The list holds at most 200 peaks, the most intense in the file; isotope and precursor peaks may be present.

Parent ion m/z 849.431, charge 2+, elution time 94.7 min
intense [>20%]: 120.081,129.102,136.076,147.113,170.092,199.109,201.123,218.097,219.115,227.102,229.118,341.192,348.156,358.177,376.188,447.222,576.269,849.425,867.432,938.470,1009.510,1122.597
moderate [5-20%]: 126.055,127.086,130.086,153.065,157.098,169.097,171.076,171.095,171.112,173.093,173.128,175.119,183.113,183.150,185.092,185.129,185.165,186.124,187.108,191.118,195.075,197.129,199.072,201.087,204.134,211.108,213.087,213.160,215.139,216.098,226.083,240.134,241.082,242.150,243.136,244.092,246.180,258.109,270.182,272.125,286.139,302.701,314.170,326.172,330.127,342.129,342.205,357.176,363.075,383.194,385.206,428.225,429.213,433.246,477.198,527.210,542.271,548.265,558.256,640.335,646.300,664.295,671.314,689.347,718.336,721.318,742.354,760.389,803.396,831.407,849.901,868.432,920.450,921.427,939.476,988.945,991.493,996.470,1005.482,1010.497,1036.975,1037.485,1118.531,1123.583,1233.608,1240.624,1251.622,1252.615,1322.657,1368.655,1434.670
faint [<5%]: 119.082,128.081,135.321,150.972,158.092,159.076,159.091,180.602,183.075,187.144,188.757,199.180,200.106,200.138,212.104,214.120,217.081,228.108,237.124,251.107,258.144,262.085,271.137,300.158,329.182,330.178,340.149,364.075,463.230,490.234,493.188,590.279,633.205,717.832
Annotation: 120.081 imm. F | 129.102 y1-H2O+ | 130.086 y1-NH3+ | 147.113 y1+ | 169.097 AP internal | 173.093 AE-CO internal | 183.075 AE-H2O internal | 185.129 IA internal | 186.124 y2-H2O+ | 187.108 y2-NH3+ | 191.118 FA-CO internal | 197.129 PV internal | 201.087 AE internal | 201.123 a2+ | 204.134 y2+ | 211.108 b2-H2O+ | 215.139 EI-CO internal | 216.098 EN-CO internal | 219.115 FA internal | 226.083 EN-H2O internal | 229.118 b2+ | 240.134 AAP internal | 243.136 EI internal | 244.092 EN internal | 314.170 AEI internal | 326.172 PVE internal | 341.192 y3+ | 348.156 FAE internal | 358.177 b3-H2O+ | 376.188 b3+ | 385.206 AEIA internal | 428.225 y4+ | 429.213 b4-H2O+ | 447.222 b4+ | 542.271 y5+ | 558.256 b5-H2O+ | 576.269 b5+ | 671.314 y6+ | 689.347 b6+ | 760.389 b7+ | 849.425 precursor++ | 867.432 y8+ | 868.432 y8+ iso1 | 920.450 y9-H2O+ | 921.427 y9-NH3+ | 938.470 y9+ | 939.476 y9+ iso1 | 991.493 y10-H2O+ | 1009.510 y10+ | 1122.597 y11+ | 1233.608 y12-H2O+ | 1251.622 y12+ | 1252.615 y12+ iso1 | 1322.657 y13+
Peptide call: EVFAEIAAPVENSHGK
Confidence: 99%
Molecular formula: C75H116N20O25
Monoisotopic mass: 1696.8420 Da
Matched intensity: 59%
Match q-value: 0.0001
Organism: Caenorhabditis elegans
Observed mass: 1696.847 Da
Stretches of unproven order: E1-V2, P9-V10

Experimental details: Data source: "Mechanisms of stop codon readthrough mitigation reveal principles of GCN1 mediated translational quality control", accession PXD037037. Species listed for the study: Caenorhabditis elegans and Homo sapiens. Peptides were generated by digestion with trypsin. Fragmentation: HCD; instrument: Q Exactive HF.